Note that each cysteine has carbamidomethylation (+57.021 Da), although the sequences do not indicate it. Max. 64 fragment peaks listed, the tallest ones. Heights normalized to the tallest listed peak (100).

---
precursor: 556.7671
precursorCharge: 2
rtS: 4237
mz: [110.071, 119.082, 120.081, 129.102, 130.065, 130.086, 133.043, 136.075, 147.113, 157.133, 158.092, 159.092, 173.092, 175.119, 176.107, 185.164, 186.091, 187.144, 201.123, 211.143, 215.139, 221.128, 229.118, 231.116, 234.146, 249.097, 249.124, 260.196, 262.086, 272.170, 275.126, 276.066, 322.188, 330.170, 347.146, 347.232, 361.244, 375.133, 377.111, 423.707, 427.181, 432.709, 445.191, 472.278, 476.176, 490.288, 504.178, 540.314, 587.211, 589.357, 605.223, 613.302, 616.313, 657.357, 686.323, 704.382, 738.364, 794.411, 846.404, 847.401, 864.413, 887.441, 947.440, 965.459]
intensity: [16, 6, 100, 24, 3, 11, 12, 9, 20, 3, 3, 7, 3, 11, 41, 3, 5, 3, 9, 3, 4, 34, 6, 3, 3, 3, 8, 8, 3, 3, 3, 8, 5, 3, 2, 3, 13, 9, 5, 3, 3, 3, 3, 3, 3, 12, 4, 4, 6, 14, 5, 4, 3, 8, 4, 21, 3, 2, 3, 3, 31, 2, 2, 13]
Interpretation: FTCDVETLK
Chance of being right: 99%
Precursor error: -2.1 ppm; Intensity explained: 67%; Bond coverage: 8 of 8; Taxon: Mus musculus; Observed mass: 1111.520 Da
Fragment annotation:
- 120.081: imm. F
- 129.102: y1-H2O
- 130.086: y1-NH3
- 133.043: imm. C(cam)
- 147.113: y1
- 187.144: int. TL-CO
- 201.123: int. VE-CO
- 215.139: int. TL
- 221.128: a2
- 229.118: int. VE
- 231.116: b2-H2O
- 249.124: b2
- 260.196: y2
- 262.086: int. TC
- 276.066: int. CD
- 361.244: y3
- 375.133: int. CDV
- 377.111: int. TCD
- 423.707: y7-H2O++
- 432.709: y7++
- 445.191: int. DVET
- 472.278: y4-H2O
- 490.288: y4
- 504.178: int. CDVE
- 589.357: y5
- 704.382: y6
- 846.404: y7-H2O
- 864.413: y7
- 965.459: y8

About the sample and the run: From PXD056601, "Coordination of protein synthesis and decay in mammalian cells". The biological source of the sample is Mus musculus. The proteins were cleaved with trypsin. Setup: Orbitrap Exploris 480, HCD.